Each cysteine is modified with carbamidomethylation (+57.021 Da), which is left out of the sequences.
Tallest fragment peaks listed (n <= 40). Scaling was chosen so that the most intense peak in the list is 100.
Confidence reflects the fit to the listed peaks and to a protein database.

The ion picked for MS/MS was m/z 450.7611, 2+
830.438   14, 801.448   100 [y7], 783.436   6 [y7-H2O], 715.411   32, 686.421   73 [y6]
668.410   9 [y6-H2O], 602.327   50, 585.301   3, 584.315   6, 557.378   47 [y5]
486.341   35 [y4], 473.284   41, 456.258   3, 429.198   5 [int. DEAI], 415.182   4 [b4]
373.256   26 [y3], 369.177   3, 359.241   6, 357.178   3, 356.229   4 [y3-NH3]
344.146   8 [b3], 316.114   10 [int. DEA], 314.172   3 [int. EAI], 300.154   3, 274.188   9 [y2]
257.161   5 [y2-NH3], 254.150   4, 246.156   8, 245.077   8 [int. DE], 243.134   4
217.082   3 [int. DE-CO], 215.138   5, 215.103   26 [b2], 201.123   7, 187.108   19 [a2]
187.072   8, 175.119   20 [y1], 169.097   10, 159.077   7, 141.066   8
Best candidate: VDEAIVVR
Chance of being right: 99%
Formula: C39H69N11O13; Calculated mass: 899.5076 Da; Error: +0.0 ppm; Explained intensity: 65%; Bonds covered: 7 of 7; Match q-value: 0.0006; Taxon: Trichoplusia ni; Neutral mass: 899.508 Da; Stretches of unproven order: none

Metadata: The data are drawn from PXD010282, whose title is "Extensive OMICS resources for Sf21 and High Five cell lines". Species in the dataset: Spodoptera frugiperda and Trichoplusia ni. The peptides come from proteins digested with trypsin. Fragments with a clear isotope pattern were recalculated as singly charged ions.